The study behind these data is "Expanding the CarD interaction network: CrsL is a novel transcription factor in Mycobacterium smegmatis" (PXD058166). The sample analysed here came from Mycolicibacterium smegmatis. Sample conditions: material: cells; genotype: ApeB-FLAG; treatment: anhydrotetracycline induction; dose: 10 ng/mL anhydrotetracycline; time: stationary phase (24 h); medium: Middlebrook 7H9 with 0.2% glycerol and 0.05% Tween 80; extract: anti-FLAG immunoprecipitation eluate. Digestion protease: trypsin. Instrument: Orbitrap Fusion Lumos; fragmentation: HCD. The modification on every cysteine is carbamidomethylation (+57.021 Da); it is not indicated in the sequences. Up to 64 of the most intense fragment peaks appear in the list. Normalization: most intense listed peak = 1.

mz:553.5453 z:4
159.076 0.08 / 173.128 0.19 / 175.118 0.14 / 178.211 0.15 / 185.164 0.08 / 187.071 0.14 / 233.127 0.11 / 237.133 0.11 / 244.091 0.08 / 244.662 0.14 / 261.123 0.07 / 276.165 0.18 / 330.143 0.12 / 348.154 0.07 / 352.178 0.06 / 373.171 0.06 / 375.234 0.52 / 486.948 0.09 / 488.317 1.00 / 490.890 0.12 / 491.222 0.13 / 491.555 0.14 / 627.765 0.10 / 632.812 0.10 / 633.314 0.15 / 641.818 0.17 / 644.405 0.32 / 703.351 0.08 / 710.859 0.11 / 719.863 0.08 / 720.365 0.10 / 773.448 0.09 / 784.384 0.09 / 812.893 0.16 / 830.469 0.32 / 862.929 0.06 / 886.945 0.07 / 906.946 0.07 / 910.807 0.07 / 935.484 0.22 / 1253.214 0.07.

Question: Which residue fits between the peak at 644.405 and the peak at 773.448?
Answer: The step is 129.043; glutamate (E) has residue mass 129.043 and matches it.

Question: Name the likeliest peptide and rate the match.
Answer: KAKYDLSEPYSVGEGVIVTR, probability 99%

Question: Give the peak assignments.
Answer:
mz,ion
175.118,y1+
276.165,y2+
375.234,y3+
488.317,y4+
244.662,y4++
644.405,y6+
773.448,y7+
830.469,y8+
935.484,b8+
641.818,b11++
719.863,b13++
784.384,b14++
812.893,b15++
632.812,b11-H2O++
710.859,b13-H2O++
159.076,internal GE-CO
187.071,internal GE
233.127,internal PY-CO
244.091,internal GEG
261.123,internal PY
330.143,internal PYS-H2O
348.154,internal PYS
373.171,internal SVGE
633.314,b11-H2O++ 13C
720.365,b13++ 13C

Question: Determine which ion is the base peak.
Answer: The peak at m/z 488.317 is the ion y4+, which here means the last 4 residues (IVTR), charge 1+.

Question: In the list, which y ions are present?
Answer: y1, y2, y3, y4, y6, y7 and y8.

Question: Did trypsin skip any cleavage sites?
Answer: The number of missed sites is 2: after K1 and K3.